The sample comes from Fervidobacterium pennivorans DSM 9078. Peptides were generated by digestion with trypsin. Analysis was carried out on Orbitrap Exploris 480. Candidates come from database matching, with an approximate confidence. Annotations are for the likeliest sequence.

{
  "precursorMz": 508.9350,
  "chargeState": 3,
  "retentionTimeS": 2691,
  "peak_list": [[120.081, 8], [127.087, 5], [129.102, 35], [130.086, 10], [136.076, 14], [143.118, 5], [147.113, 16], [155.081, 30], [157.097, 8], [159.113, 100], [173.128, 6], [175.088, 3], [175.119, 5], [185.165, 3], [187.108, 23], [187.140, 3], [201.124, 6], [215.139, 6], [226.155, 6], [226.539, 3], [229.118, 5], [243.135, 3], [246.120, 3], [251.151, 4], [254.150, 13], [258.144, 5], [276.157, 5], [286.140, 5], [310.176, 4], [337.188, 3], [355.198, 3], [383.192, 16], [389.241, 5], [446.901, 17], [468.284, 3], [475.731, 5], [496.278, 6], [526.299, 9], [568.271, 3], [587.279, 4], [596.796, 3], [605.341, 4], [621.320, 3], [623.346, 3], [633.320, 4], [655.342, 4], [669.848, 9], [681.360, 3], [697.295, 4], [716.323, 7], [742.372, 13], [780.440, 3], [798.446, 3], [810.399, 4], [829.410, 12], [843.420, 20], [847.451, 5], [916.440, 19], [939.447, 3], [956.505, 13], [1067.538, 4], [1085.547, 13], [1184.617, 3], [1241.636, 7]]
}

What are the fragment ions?
147.113 is y1 +K, 276.157 is y2 +E, 389.241 is y3 +L, 526.299 is y4 +H, 655.342 is y5 +E, 742.372 is y6 +S, 843.420 is y7 +T, 956.505 is y8 +L, 1085.547 is y9 +E, 1184.617 is y10 +V, 1241.636 is y11 +G, 621.320 is y11 2+, 669.848 is y12 2+ +P, 446.901 is y12 3+, 187.108 is b2 +SV, 129.102 is y1-H2O, 130.086 is y1-NH3, 258.144 is y2-H2O, 1067.538 is y9-H2O, 159.113 is a2, 127.087 is PG-CO internal, 155.081 is PG internal, 157.097 is GV internal, 201.124 is VE-CO internal, 215.139 is LT internal, 229.118 is VE internal, 243.135 is EL internal, 251.151 is HL internal, 254.150 is VPG internal, 286.140 is GVE internal, 383.192 is PGVE internal, 496.278 is PGVEL internal

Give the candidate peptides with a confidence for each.
SVPGVELTSEHLEK (very strong, 99%)
Probable second peptide in the scan: VSLENYYK/2 at m/z 508.26, with 310.176 is y2, 587.279 is y4, 716.323 is y5, 829.410 is y6, 916.440 is y7